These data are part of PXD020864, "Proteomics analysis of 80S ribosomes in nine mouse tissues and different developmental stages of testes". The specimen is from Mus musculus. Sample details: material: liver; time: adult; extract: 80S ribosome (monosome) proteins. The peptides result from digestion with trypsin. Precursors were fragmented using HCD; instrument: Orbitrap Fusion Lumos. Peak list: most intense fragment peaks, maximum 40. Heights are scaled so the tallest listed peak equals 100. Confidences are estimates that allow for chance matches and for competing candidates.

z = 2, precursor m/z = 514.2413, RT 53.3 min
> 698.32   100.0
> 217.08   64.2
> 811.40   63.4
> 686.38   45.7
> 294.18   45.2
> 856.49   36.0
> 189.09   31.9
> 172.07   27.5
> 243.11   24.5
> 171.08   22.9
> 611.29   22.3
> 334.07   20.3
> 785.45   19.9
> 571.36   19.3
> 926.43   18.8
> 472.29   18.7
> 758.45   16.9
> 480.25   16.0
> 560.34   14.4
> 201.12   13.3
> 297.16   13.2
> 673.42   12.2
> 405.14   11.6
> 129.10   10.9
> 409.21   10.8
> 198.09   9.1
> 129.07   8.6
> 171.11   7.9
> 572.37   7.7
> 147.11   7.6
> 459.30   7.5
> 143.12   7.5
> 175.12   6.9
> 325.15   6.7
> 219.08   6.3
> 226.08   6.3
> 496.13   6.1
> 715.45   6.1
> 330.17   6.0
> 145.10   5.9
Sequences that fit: {"TDISMADFK": "very strong, 99%"}
Calculated monoisotopic mass: 1026.4692 Da | Error: -1.1 ppm | Explained intensity: 53% | Cleavages seen: 8 of 8 | Protein's organism: Mus musculus | Precursor neutral mass: 1026.468 Da | Stretches of unproven order: none
Peak assignments:
> 698.32   100.0 y6
> 217.08   64.2 b2
> 811.40   63.4 y7
> 686.38   45.7 ?
> 294.18   45.2 y2
> 856.49   36.0 ?
> 189.09   31.9 a2
> 172.07   27.5 ?
> 243.11   24.5 ?
> 171.08   22.9 ?
> 611.29   22.3 y5
> 334.07   20.3 ?
> 785.45   19.9 ?
> 571.36   19.3 ?
> 926.43   18.8 y8
> 472.29   18.7 ?
> 758.45   16.9 ?
> 480.25   16.0 y4
> 560.34   14.4 ?
> 201.12   13.3 IS internal
> 297.16   13.2 ?
> 673.42   12.2 ?
> 405.14   11.6 SMAD internal
> 129.10   10.9 y1-H2O
> 409.21   10.8 y3
> 198.09   9.1 ?
> 129.07   8.6 ?
> 171.11   7.9 ?
> 572.37   7.7 ?
> 147.11   7.6 y1
> 459.30   7.5 ?
> 143.12   7.5 ?
> 175.12   6.9 ?
> 325.15   6.7 ?
> 219.08   6.3 SM internal
> 226.08   6.3 ?
> 496.13   6.1 ?
> 715.45   6.1 ?
> 330.17   6.0 b3
> 145.10   5.9 ?